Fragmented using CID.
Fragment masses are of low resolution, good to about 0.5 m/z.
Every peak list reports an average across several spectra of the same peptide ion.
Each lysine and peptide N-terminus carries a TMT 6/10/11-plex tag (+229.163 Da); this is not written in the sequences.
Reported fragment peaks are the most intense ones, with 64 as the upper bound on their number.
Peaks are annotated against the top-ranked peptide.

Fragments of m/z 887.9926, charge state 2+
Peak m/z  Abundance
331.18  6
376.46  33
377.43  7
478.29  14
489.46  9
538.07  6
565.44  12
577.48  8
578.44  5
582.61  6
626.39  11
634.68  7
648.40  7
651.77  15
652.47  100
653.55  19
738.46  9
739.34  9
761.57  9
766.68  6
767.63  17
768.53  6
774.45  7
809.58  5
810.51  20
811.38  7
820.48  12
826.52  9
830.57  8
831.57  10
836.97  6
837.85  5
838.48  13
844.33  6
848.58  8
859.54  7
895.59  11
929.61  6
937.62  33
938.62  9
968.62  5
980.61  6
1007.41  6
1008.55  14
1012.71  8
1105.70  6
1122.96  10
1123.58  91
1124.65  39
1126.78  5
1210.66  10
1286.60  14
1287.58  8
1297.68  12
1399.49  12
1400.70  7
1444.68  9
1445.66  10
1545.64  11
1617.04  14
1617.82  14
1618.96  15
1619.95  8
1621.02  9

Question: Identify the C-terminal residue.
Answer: Residue: lysine (K).

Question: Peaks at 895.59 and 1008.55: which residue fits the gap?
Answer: Difference 112.96, in line with leucine or isoleucine (L/I) (residue mass 113.08).

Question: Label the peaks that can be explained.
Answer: 331.18 [b1]; 376.46 [y1]; 377.43 [y1 M+1]; 478.29 [b2]; 489.46 [y2]; 565.44 [b3]; 652.47 [y3 or b4]; 767.63 [y4]; 768.53 [y4 M+1]; 810.51 [a5]; 820.48 [b5-H2O]; 838.48 [b5]; 895.59 [b6]; 937.62 [y6]; 938.62 [y6 M+1]; 980.61 [a7]; 1008.55 [b7]; 1123.58 [y7 or b8]; 1210.66 [y8]; 1286.60 [b9]; 1287.58 [b9 M+1]; 1297.68 [y9]; 1399.49 [b10]; 1444.68 [y10]; 1445.66 [y10 M+1]

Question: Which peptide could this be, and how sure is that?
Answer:
1. TFSSWGIDYLK	confident, 99%

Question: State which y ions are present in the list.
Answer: y1, y2, y4, y6, y8, y9 and y10.